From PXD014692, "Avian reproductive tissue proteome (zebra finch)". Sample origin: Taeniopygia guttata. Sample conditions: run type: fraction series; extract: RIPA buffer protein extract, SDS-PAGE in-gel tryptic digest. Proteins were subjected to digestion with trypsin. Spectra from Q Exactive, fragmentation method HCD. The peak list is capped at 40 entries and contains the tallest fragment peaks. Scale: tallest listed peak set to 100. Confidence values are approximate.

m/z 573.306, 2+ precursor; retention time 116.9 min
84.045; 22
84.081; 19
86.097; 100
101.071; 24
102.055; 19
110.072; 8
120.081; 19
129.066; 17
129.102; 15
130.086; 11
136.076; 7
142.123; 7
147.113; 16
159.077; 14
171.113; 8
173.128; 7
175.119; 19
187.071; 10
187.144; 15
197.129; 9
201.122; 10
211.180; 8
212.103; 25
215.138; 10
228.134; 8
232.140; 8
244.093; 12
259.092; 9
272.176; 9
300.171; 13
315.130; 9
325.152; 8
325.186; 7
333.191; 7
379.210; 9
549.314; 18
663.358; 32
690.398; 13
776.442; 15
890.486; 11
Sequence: TGPNLNGLFGR
Probability: 0.99
Competing matches: none
PTMs: none
Monoisotopic mass: 1144.5989 Da
Share of listed intensity explained: 48%
Order not fixed by the main ion series: T1-G2, G7-L8
Annotated peaks: imm(L/I) = 86.10, y(6) = 663.36, internal PN = 212.10, imm(F) = 120.08, y(1) = 175.12, y(5) = 549.31, y(7) = 776.44, b(2) = 159.08, y(8) = 890.49, y(3) = 379.21, internal GL = 171.11, a(3) = 228.13, y(2) = 232.14, internal PNL = 325.19